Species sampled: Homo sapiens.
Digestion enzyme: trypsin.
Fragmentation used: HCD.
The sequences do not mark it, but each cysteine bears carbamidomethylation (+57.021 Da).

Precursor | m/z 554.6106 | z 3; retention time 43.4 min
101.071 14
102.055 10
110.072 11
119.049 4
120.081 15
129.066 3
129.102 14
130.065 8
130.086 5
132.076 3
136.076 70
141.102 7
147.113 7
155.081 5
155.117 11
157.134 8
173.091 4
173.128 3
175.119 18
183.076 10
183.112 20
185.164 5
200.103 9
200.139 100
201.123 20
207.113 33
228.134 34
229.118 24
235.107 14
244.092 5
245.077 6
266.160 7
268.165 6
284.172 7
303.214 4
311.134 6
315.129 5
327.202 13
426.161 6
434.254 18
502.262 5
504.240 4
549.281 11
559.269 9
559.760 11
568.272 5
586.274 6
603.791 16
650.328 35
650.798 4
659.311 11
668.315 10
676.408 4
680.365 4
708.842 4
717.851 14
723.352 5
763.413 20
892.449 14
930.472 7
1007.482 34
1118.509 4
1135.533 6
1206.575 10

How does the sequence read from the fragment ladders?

Precursor record: m/z 554.6106 | charge 3+ | neutral mass 1660.810 Da.

With water plus a proton (19.018) as the starting point, the y ladder from the C-terminus reads:
y1 175.119: +156.101 = R
y2 303.214: +128.095 = K
y3 434.254: +131.040 = M
y4 549.281: +115.027 = D
y5 650.328: +101.047 = T
y6 763.413: +113.085 = L/I
y7 892.449: +129.036 = E
y8 1007.482: +115.033 = D
y9 1135.533: +128.051 = Q
y10 1206.575: +71.042 = A
From the final y ion to the full peptide (MH+): 455.24 = a gap that this step does not resolve

b series, reading in from the N-terminus, initial value a proton (1.007):
b2 228.134: +227.127 = perhaps A + R, or L/I + N, or Q + V (order unknown)
b3 327.202: +99.068 = V

Across the two ladders, b 327.202 to the complement of y 1206.575: 129.05 = E

Combined: {227.127}VEAQDELTDMKR. These steps give only the mass of each gap. Each L may be isoleucine.

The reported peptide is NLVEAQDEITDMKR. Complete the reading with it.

227.127: NL, 227.127 by calculation
Calculated mass 1660.809 Da; observed 1660.810 Da.

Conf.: 99%
Annotated peaks: 175.12 = y1 +R | 303.21 = y2 +K | 434.25 = y3 +M | 549.28 = y4 +D | 650.33 = y5 +T | 763.41 = y6 +I | 892.45 = y7 +E | 1007.48 = y8 +D | 504.24 = y8^2 | 1135.53 = y9 +Q | 568.27 = y9^2 | 1206.58 = y10 +A | 603.79 = y10^2 | 668.32 = y11^2 +E | 717.85 = y12^2 +V | 228.13 = b2 +NL | 327.20 = b3 +V | 1118.51 = y9-NH3 | 559.27 = y9-H2O^2 | 559.76 = y9-NH3^2 | 659.31 = y11-H2O^2 | 708.84 = y12-H2O^2 | 200.14 = a2 | 200.10 = internal AQ | 201.12 = internal VE-CO | 229.12 = internal VE | 244.09 = internal QD | 245.08 = internal DE | 315.13 = internal AQD | 101.07 = imm(Q) | 102.06 = imm(E)